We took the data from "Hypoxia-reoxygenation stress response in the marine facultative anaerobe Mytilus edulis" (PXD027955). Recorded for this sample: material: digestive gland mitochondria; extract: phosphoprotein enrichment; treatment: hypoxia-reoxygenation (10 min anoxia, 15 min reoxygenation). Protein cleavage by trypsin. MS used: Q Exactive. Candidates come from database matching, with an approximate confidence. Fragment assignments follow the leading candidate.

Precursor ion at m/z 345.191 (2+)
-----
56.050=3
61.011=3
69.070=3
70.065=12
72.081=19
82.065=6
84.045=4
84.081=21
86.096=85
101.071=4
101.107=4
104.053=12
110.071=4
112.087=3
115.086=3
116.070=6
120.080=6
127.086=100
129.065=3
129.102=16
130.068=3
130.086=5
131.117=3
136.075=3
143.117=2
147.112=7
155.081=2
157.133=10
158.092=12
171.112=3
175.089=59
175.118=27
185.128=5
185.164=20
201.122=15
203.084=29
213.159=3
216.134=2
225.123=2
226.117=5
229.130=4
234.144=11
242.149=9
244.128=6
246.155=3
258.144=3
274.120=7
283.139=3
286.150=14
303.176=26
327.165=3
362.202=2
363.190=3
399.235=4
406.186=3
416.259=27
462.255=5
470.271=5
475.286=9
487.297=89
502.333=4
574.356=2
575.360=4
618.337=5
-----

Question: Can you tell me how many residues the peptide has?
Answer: Number of residues: 7.

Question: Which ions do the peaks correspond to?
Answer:
86.096 → imm L/I
101.071 → internal-GA-CO
104.053 → imm M
112.087 → imm R-NH3
129.065 → internal-GA
143.117 → internal-IG-CO
157.133 → internal-AI-CO
158.092 → y1-NH3
171.112 → internal-IG
175.089 → a2
175.118 → y1
185.128 → internal-AI
203.084 → b2
229.130 → y2-NH3
242.149 → internal-AIG
246.155 → y2
274.120 → b3
286.150 → y3-NH3
303.176 → y3
399.235 → y4-NH3
416.259 → y4
470.271 → y5-NH3
487.297 → y5
618.337 → y6

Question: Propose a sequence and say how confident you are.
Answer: AMAIGAR (confidence 0.99)

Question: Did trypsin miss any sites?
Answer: None.